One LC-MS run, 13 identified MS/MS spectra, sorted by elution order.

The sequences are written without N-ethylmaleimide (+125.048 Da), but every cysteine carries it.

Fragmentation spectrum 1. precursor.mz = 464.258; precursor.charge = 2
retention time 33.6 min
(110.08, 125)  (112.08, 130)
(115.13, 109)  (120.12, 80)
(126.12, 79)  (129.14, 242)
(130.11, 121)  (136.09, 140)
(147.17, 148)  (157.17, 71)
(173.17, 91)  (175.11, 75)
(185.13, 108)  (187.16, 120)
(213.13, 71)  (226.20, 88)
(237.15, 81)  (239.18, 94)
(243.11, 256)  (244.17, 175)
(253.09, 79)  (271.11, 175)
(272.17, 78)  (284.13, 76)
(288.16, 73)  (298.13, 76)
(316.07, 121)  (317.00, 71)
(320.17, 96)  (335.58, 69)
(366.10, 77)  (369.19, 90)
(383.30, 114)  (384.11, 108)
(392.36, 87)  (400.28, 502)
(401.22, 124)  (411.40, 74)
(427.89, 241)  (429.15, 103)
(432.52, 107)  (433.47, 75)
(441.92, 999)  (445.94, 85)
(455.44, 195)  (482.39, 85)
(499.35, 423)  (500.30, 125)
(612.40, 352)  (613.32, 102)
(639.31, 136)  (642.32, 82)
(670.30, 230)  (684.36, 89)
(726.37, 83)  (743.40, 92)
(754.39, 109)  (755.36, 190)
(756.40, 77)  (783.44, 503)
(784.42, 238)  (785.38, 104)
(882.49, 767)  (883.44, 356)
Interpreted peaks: 147.17 -> y1 +K, 244.17 -> y2 +P, 400.28 -> y3 +R, 499.35 -> y4 +V, 612.40 -> y5 +L, 316.07 -> b2 +CS, 429.15 -> b3 +L, 684.36 -> b5 +VR, 129.14 -> y1-18, 226.20 -> y2-18, 298.13 -> b2-18, 288.16 -> a2, 455.44 -> precursor-18(2+), 500.30 -> y4 isotope, 613.32 -> y5 isotope
Putative IDs: {"CSLVRPK": 0.98}
Formula: C40H70N12O11S | Observed mass: 926.501 Da | Residues whose order the peaks leave open: C1-S2

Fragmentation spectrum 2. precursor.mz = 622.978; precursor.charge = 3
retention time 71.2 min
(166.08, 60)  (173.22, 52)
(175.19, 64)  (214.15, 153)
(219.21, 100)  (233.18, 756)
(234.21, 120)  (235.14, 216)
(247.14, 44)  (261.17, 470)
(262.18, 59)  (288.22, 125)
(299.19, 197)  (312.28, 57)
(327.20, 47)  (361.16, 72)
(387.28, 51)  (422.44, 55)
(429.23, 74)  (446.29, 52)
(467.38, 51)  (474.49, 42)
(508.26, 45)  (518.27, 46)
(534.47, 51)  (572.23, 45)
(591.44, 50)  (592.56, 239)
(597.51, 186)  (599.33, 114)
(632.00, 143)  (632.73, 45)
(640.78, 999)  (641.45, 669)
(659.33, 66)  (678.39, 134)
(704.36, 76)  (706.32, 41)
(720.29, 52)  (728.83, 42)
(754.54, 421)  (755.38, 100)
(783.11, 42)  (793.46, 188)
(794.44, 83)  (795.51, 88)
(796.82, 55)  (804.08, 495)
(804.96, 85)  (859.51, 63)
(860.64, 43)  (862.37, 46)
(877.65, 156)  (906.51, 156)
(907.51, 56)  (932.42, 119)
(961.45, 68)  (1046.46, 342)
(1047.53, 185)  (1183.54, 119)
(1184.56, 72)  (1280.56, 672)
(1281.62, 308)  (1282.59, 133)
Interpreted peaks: 175.19 -> y1 +R, 288.22 -> y2 +L, 518.27 -> y4 +TE, 704.36 -> y6 +GE, 932.42 -> y7 +C, 1046.46 -> y8 +N, 1183.54 -> y9 +H, 592.56 -> y9(2+), 1280.56 -> y10 +P, 640.78 -> y10(2+), 754.54 -> y13(2+) +GGI, 804.08 -> y14(2+) +V, 877.65 -> y15(2+) +F, 261.17 -> b2 +IF, 632.00 -> y10-18(2+), 233.18 -> a2, 446.29 -> a5, 793.46 -> a8, 1047.53 -> y8 isotope, 1184.56 -> y9 isotope, 1281.62 -> y10 isotope
Putative IDs: {"IFVGGIPHNCGETELR": 0.99}
Formula: C82H127N23O25S | Observed mass: 1865.912 Da | Residues whose order the peaks leave open: G4-I6, G11-E12, T13-E14

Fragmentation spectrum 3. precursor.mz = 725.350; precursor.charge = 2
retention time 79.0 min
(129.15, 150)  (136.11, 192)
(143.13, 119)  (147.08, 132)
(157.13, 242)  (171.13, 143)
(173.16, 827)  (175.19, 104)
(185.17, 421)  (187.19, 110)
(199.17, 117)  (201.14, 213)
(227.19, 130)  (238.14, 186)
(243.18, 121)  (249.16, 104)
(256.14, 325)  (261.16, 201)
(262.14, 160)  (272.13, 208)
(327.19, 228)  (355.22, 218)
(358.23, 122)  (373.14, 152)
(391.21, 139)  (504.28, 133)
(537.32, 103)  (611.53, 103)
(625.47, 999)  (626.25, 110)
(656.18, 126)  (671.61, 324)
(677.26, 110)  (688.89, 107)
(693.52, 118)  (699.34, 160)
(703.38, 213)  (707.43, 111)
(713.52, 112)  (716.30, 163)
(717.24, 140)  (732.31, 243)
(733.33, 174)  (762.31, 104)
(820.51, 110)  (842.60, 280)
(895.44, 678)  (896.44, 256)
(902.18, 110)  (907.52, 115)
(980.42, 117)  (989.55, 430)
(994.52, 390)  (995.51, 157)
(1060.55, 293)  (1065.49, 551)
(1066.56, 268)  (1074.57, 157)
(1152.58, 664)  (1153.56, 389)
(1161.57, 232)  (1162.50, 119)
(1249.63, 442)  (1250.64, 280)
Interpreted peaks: 147.08 -> y1 +K, 262.14 -> y2 +D, 391.21 -> y3 +E, 504.28 -> y4 +I, 732.31 -> y5 +C, 895.44 -> y6 +Y, 994.52 -> y7 +V, 1065.49 -> y8 +A, 1152.58 -> y9 +S, 1249.63 -> y10 +P, 625.47 -> y10(2+), 201.14 -> b2 +SL, 129.15 -> y1-18, 537.32 -> b6-18, 173.16 -> a2, 716.30 -> precursor-18(2+), 136.11 -> immonium Y, 896.44 -> y6 isotope, 995.51 -> y7 isotope, 1066.56 -> y8 isotope, 1153.56 -> y9 isotope, 1250.64 -> y10 isotope
Putative IDs: {"SLPSAVYCIEDK": 0.99}
Formula: C64H100N14O22S | Observed mass: 1448.685 Da | Residues whose order the peaks leave open: S1-L2

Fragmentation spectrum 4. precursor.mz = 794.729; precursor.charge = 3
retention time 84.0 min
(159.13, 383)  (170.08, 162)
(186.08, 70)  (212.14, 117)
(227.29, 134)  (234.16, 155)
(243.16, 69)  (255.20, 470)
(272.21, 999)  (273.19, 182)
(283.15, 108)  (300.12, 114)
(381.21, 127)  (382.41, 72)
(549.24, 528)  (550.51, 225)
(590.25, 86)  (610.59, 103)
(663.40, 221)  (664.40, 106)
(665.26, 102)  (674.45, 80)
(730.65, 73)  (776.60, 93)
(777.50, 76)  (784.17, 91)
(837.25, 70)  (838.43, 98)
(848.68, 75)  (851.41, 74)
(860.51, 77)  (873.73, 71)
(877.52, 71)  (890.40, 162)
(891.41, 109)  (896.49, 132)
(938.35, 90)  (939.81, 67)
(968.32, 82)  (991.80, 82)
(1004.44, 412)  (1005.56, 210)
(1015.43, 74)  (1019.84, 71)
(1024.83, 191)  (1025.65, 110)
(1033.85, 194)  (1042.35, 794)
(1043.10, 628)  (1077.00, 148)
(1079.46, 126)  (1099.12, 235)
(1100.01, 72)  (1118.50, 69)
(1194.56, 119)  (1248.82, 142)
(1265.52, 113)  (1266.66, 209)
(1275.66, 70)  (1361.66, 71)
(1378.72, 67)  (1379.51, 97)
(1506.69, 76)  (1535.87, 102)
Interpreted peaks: 234.16 -> y2 +SK, 381.21 -> y3 +F, 549.24 -> y5 +PA, 663.40 -> y6 +N, 776.60 -> y7 +L, 890.40 -> y8 +N, 1004.44 -> y9 +N, 838.43 -> y15(2+), 1042.35 -> y18(2+) +EYD, 300.12 -> b2 +WI, 1194.56 -> b9, 1265.52 -> b10 +A, 1378.72 -> b11 +I, 860.51 -> b14(2+) +NNL, 1118.50 -> b19(2+), 550.51 -> y10-18(2+), 1361.66 -> b11-17, 851.41 -> b14-18(2+), 272.21 -> a2, 159.13 -> immonium W, 664.40 -> y6 isotope, 891.41 -> y8 isotope, 1005.56 -> y9 isotope
Putative IDs: {"WIEYDRTETAINNLNPAFSK": 0.99}
Formula: C107H160N28O34 | Observed mass: 2381.165 Da | Residues whose order the peaks leave open: W1-I2, E3-D5, R6-T9, P16-A17

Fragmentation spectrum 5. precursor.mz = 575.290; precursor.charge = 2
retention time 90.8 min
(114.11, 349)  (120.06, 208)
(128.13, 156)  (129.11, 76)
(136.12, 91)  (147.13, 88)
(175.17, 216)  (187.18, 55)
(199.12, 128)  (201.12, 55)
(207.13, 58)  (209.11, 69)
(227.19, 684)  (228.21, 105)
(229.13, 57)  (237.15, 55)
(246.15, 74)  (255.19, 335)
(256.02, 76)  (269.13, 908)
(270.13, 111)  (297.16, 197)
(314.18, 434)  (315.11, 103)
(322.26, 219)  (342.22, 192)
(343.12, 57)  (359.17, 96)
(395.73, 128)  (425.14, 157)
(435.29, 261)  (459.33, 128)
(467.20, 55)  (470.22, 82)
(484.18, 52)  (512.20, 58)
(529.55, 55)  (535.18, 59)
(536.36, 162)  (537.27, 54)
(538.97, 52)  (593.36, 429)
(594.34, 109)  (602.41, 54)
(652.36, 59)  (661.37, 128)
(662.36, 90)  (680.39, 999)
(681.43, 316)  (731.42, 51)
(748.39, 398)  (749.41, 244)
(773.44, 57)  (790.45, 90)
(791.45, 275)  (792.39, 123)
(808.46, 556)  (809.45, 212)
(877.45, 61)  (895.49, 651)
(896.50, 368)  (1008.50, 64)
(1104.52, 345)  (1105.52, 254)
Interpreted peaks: 175.17 -> y1 +R, 322.26 -> y2 +F, 435.29 -> y3 +L, 536.36 -> y4 +T, 269.13 -> y4(2+), 593.36 -> y5 +G, 297.16 -> y5(2+), 680.39 -> y6 +S, 808.46 -> y7 +Q, 342.22 -> b2 +CL, 470.22 -> b3 +Q, 790.45 -> y7-18, 791.45 -> y7-17, 395.73 -> y7-18(2+), 201.12 -> a1, 314.18 -> a2, 120.06 -> immonium F, 537.27 -> y4 isotope, 594.34 -> y5 isotope, 681.43 -> y6 isotope, 792.39 -> y7-17 isotope, 809.45 -> y7 isotope
Putative IDs: {"CLQSGTLFR": 0.99}
Formula: C50H80N14O15S | Observed mass: 1148.565 Da | Residues whose order the peaks leave open: C1-L2

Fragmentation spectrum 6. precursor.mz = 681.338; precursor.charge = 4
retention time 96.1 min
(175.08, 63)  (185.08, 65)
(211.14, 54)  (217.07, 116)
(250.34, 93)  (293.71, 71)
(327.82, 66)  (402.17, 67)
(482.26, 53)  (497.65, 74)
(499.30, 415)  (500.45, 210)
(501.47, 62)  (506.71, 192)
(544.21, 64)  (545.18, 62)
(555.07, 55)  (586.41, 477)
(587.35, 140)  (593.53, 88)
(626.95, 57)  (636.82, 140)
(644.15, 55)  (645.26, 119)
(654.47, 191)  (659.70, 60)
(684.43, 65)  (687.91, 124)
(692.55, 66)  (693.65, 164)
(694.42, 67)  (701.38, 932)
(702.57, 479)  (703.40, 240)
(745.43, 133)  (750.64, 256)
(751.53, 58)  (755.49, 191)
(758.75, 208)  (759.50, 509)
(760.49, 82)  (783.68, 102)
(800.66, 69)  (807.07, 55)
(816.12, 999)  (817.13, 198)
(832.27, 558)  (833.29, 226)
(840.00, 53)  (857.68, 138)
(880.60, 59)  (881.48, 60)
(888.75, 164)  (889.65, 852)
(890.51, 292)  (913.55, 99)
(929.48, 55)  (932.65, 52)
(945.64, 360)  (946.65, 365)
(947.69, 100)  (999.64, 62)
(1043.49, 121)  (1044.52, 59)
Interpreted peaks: 175.08 -> y1 +R, 402.17 -> y3 +LN, 499.30 -> y4 +P, 250.34 -> y4(2+), 586.41 -> y5 +S, 293.71 -> y5(2+), 701.38 -> y6 +D, 832.27 -> y7 +M, 945.64 -> y8 +L, 759.50 -> b14(2+), 506.71 -> b14(3+), 816.12 -> b15(2+) +L, 889.65 -> b16(2+) +M(+15.99), 593.53 -> b16(3+), 482.26 -> y4-17, 684.43 -> y6-17, 750.64 -> b14-18(2+), 185.08 -> a2, 587.35 -> y5 isotope, 702.57 -> y6 isotope, 833.29 -> y7 isotope
Putative IDs: {"DPGEARPDITHQSLLM(+15.99)LMDSPLNR": 0.98}
Formula: C114H188N34O39S2 | Observed mass: 2721.323 Da | Residues whose order the peaks leave open: D1-L14, L22-N23

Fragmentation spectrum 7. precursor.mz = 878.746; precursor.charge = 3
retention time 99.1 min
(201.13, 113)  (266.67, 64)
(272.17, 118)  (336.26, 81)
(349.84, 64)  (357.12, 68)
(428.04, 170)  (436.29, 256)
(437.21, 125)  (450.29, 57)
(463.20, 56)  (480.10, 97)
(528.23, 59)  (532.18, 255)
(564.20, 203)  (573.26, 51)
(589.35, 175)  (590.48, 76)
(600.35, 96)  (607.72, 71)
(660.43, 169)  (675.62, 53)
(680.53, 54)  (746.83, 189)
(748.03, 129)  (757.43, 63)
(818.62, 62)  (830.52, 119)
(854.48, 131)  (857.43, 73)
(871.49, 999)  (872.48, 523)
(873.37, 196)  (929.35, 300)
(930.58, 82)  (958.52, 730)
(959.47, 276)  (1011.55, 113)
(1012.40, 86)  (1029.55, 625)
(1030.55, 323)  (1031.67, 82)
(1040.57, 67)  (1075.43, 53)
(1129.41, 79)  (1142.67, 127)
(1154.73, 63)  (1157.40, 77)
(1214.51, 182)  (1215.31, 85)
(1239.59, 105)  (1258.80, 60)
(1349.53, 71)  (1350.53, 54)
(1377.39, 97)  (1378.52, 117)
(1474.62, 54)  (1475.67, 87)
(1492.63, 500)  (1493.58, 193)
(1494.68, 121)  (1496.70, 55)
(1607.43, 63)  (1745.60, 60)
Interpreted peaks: 266.67 -> y4(2+), 589.35 -> y5 +G, 660.43 -> y6 +A, 871.49 -> y8 +PN, 436.29 -> y8(2+), 958.52 -> y9 +S, 480.10 -> y9(2+), 1029.55 -> y10 +A, 1142.67 -> y11 +I, 600.35 -> b5, 929.35 -> b8 +TEV, 1214.51 -> b10 +CG, 607.72 -> b10(2+), 1492.63 -> b12 +YD, 746.83 -> b12(2+), 757.43 -> y7-17, 854.48 -> y8-17, 1011.55 -> y10-18, 680.53 -> b11-18(2+), 1474.62 -> b12-18, 272.17 -> a3, 1129.41 -> a9, 590.48 -> y5 isotope, 872.48 -> y8 isotope, 959.47 -> y9 isotope, 1012.40 -> y10-18 isotope, 1030.55 -> y10 isotope, 1215.31 -> b10 isotope, 1493.58 -> b12 isotope
Putative IDs: {"EGLHYTEVCGYDIASPNAGPLFR": 0.99}
Formula: C118H172N30O37S | Observed mass: 2633.216 Da | Residues whose order the peaks leave open: E1-Y5, T6-V8, C9-G10, Y11-D12, P16-N17, P20-R23

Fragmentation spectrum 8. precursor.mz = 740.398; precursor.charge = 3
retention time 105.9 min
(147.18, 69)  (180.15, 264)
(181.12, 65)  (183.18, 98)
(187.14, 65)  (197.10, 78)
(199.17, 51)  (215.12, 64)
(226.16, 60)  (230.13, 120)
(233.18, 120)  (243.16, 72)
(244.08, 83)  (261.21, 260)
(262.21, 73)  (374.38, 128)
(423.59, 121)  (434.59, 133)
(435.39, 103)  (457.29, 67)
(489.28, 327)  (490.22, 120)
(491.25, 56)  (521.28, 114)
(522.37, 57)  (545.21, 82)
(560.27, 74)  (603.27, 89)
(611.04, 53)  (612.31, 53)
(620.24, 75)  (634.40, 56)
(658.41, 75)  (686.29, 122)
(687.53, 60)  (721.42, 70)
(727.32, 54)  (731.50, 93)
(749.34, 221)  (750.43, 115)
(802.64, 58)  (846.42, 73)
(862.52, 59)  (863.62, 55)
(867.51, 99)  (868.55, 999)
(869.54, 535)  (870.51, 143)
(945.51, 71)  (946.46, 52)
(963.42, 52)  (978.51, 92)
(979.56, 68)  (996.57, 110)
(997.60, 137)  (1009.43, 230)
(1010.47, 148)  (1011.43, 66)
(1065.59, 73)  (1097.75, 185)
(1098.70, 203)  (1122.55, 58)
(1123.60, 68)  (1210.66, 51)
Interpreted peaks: 545.21 -> y4, 658.41 -> y5 +I, 868.55 -> y7 +PI, 996.57 -> y8 +Q, 1097.75 -> y9 +T, 1210.66 -> y10 +I, 261.21 -> b2 +LM(+15.99), 521.28 -> b4 +PY, 634.40 -> b5 +L, 749.34 -> b6 +D, 846.42 -> b7 +P, 1009.43 -> b8 +Y, 1122.55 -> b9 +I, 612.31 -> b10(2+) +T, 978.51 -> y8-18, 243.16 -> b2-18, 244.08 -> b2-17, 603.27 -> b10-18(2+), 233.18 -> a2, 721.42 -> a6, 750.43 -> b6 isotope, 869.54 -> y7 isotope, 1010.47 -> b8 isotope
Putative IDs: {"LM(+15.99)PYLDPYITQPIIQIER": 0.99}
Formula: C103H163N23O29S | Observed mass: 2218.172 Da | Residues whose order the peaks leave open: L1-M2, P3-Y4, P12-I13, Q15-R18

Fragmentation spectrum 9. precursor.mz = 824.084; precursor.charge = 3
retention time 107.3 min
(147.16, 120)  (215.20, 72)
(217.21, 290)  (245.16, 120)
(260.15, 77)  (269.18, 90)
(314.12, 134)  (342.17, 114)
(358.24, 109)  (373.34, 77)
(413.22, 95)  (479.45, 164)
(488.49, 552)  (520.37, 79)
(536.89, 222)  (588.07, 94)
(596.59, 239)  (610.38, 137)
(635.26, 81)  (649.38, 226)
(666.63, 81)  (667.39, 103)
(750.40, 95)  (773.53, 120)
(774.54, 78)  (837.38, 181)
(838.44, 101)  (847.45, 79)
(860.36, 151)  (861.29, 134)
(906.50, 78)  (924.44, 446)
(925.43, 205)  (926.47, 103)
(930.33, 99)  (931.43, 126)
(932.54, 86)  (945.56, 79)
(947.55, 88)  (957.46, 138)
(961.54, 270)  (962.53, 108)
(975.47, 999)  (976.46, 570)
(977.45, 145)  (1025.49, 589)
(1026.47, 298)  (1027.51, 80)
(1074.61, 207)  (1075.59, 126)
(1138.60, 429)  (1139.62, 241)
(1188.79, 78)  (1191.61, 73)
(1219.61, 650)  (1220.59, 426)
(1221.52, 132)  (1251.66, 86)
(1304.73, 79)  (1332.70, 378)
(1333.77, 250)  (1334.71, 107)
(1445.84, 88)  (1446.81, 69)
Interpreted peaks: 147.16 -> y1 +K, 260.15 -> y2 +I, 373.34 -> y3 +L, 520.37 -> y4 +M(+15.99), 635.26 -> y5 +D, 750.40 -> y6 +D, 837.38 -> y7 +S, 924.44 -> y8 +S, 1025.49 -> y9 +T, 1138.60 -> y10 +L, 1251.66 -> y11 +I, 342.17 -> b2 +CI, 413.22 -> b3 +A, 649.38 -> b5 +VH, 847.45 -> b7 +PT, 975.47 -> b8 +Q, 488.49 -> b8(2+), 536.89 -> b9(2+) +P, 1219.61 -> b10 +F, 610.38 -> b10(2+), 1332.70 -> b11 +I, 1445.84 -> b12 +L, 906.50 -> y8-18, 957.46 -> b8-18, 314.12 -> a2, 1191.61 -> a10, 1304.73 -> a11, 838.44 -> y7 isotope, 925.43 -> y8 isotope, 976.46 -> b8 isotope, 1026.47 -> y9 isotope, 1139.62 -> y10 isotope, 1220.59 -> b10 isotope, 1333.77 -> b11 isotope, 1446.81 -> b12 isotope
Putative IDs: {"CIAVHPTQPFILTSSDDM(+15.99)LIK": 0.99}
Formula: C110H176N26O34S2 | Observed mass: 2469.230 Da | Residues whose order the peaks leave open: C1-I2, V4-H5, P6-T7

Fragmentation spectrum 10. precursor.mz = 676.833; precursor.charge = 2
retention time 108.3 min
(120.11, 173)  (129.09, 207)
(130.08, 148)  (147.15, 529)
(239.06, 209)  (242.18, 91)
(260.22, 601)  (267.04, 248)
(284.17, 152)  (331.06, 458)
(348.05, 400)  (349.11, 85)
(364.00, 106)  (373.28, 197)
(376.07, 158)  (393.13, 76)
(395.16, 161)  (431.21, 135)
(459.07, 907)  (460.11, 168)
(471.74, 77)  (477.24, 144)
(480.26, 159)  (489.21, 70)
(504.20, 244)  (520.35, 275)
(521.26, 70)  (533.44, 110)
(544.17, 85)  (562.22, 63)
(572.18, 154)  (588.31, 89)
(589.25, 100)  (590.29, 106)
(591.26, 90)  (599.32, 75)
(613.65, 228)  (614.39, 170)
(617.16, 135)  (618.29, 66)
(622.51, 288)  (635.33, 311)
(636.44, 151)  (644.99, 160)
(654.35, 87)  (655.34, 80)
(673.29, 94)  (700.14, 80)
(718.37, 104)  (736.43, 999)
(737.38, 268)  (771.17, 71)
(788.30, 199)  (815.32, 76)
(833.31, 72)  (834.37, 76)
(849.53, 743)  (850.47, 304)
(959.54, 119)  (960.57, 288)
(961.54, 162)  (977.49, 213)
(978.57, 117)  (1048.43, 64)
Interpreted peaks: 147.15 -> y1 +K, 260.22 -> y2 +L, 373.28 -> y3 +I, 520.35 -> y4 +F, 635.33 -> y5 +D, 736.43 -> y6 +T, 849.53 -> y7 +L, 977.49 -> y8 +Q, 489.21 -> y8(2+), 376.07 -> b2 +CM(+15.99), 504.20 -> b3 +Q, 617.16 -> b4 +L, 833.31 -> b6 +TD, 129.09 -> y1-18, 242.18 -> y2-18, 959.54 -> y8-18, 960.57 -> y8-17, 599.32 -> b4-18, 815.32 -> b6-18, 348.05 -> a2, 589.25 -> a4, 718.37 -> b5 or y6-18, 120.11 -> immonium F, 521.26 -> y4 isotope, 636.44 -> y5 isotope, 737.38 -> y6 isotope, 850.47 -> y7 isotope, 961.54 -> y8-17 isotope, 978.57 -> y8 isotope
Putative IDs: {"CM(+15.99)QLTDFILK": 0.99}
Formula: C60H97N13O18S2 | Observed mass: 1351.651 Da | Residues whose order the peaks leave open: C1-M2

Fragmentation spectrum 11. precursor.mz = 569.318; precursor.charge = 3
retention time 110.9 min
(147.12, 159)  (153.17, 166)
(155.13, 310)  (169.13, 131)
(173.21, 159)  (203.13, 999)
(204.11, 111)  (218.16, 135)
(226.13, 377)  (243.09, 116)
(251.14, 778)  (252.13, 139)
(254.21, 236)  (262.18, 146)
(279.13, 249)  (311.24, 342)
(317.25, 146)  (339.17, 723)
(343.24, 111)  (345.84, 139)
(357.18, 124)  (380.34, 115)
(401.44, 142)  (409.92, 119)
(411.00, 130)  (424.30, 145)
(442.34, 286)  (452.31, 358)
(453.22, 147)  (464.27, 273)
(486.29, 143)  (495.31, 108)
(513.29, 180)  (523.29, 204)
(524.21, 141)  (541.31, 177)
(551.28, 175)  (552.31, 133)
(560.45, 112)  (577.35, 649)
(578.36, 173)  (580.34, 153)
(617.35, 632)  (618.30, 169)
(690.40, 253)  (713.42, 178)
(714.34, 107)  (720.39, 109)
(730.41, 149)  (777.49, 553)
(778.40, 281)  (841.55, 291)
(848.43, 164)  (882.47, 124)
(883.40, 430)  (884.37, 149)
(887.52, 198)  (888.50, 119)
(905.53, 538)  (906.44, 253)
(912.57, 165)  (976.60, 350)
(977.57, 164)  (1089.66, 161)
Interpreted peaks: 147.12 -> y1 +K, 218.16 -> y2 +A, 317.25 -> y3 +V, 464.27 -> y4 +M(+15.99), 577.35 -> y5 +L, 690.40 -> y6 +L, 345.84 -> y6(2+), 777.49 -> y7 +S, 848.43 -> y8 +A, 905.53 -> y9 +G, 976.60 -> y10 +A, 1089.66 -> y11 +I, 279.13 -> b2 +FM, 617.35 -> b6, 730.41 -> b7 +I, 401.44 -> b8(2+) +A, 887.52 -> y9-18, 251.14 -> a2, 578.36 -> y5 isotope, 618.30 -> b6 isotope, 778.40 -> y7 isotope, 888.50 -> y9-18 isotope, 906.44 -> y9 isotope, 977.57 -> y10 isotope
Putative IDs: {"FMPAGLIAGASLLM(+15.99)VAK": 0.99}
Formula: C78H132N18O20S2 | Observed mass: 1704.932 Da | Residues whose order the peaks leave open: F1-M2, P3-L6

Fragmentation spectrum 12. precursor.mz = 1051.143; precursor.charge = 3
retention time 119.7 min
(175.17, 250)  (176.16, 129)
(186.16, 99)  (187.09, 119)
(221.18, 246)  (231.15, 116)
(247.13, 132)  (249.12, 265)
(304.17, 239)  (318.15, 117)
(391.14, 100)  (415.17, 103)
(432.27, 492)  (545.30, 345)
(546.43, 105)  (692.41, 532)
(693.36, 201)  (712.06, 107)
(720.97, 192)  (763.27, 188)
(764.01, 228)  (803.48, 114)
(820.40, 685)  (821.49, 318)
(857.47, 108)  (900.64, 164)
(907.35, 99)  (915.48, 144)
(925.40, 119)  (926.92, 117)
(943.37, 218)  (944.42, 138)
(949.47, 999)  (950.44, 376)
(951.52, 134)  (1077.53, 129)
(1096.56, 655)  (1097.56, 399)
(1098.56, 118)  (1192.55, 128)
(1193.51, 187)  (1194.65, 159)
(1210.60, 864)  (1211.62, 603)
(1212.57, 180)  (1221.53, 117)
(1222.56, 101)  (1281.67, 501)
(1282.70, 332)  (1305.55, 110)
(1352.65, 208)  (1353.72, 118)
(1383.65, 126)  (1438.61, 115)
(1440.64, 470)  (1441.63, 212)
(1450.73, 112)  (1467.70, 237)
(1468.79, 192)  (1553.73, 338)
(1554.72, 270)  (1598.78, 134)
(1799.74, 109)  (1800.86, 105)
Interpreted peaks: 175.17 -> y1 +R, 304.17 -> y2 +E, 432.27 -> y3 +Q, 545.30 -> y4 +L, 692.41 -> y5 +F, 820.40 -> y6 +Q, 949.47 -> y7 +E, 1096.56 -> y8 +F, 1210.60 -> y9 +N, 1281.67 -> y10 +A, 1352.65 -> y11 +A, 1467.70 -> y12 +D, 1598.78 -> y13 +M, 249.12 -> b2 +FT, 943.37 -> b7, 1383.65 -> b11, 1440.64 -> b12 +G, 720.97 -> b12(2+), 1553.73 -> b13 +I, 1799.74 -> b15 +MD, 900.64 -> b15(2+), 415.17 -> y3-17, 803.48 -> y6-17, 1192.55 -> y9-18, 1193.51 -> y9-17, 1450.73 -> y12-17, 231.15 -> b2-18, 925.40 -> b7-18, 926.92 -> b16-18(2+), 1221.53 -> b21-18(2+), 221.18 -> a2, 546.43 -> y4 isotope, 693.36 -> y5 isotope, 821.49 -> y6 isotope, 944.42 -> b7 isotope, 950.44 -> y7 isotope, 1097.56 -> y8 isotope, 1194.65 -> y9-17 isotope, 1211.62 -> y9 isotope, 1282.70 -> y10 isotope, 1353.72 -> y11 isotope, 1441.63 -> b12 isotope, 1468.79 -> y12 isotope, 1554.72 -> b13 isotope, 1800.86 -> b15 isotope
Putative IDs: {"FTLDCTHPVEDGIMDAANFEQFLQER": 0.99}
Formula: C138H203N35O46S2 | Observed mass: 3150.407 Da | Residues whose order the peaks leave open: F1-T2, L3-H7, P8-D11

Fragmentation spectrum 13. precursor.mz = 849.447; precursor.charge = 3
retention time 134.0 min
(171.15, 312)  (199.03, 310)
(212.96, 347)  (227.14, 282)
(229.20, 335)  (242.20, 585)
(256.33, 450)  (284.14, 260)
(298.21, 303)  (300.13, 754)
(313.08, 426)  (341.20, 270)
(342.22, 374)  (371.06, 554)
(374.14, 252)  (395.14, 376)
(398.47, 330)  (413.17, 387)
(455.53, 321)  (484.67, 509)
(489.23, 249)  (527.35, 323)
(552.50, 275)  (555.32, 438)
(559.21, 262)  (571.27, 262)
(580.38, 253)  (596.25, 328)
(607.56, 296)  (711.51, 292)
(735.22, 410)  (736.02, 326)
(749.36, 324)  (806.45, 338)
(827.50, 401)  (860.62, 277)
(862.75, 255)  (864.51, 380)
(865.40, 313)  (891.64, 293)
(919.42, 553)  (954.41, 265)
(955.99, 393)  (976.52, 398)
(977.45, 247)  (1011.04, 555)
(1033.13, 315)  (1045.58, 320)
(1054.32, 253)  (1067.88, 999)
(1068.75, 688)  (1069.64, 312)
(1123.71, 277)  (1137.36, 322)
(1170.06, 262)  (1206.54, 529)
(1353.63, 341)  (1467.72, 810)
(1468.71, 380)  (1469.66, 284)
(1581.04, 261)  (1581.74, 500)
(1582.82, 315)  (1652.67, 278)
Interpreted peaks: 735.22 -> y6, 864.51 -> y7 +E, 489.23 -> y8(2+) +L, 1467.72 -> y12, 1581.04 -> y13 +I, 919.42 -> y16(2+) +DAA, 1067.88 -> y19(2+) +ALL, 171.15 -> b2 +GL, 284.14 -> b3 +I, 596.25 -> b6 +QAL, 607.56 -> y16-18(3+), 256.33 -> a3, 1468.71 -> y12 isotope
Putative IDs: {"GLIQALLDAAIDFDLLEDEESKK": 0.90}
Formula: C113H184N26O40 | Observed mass: 2545.319 Da | Residues whose order the peaks leave open: G1-L2, A5-L6, D8-A10, D12-L15, D18-K23

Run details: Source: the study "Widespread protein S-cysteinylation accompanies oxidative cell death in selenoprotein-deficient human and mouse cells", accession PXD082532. The study covers Homo sapiens and Mus musculus. The sample: extract: in-gel tryptic digest. Digestion of the proteins employed trypsin. The instrument in this experiment was Orbitrap Fusion Lumos; ions were fragmented by HCD. Fragment tolerance: 0.5 m/z.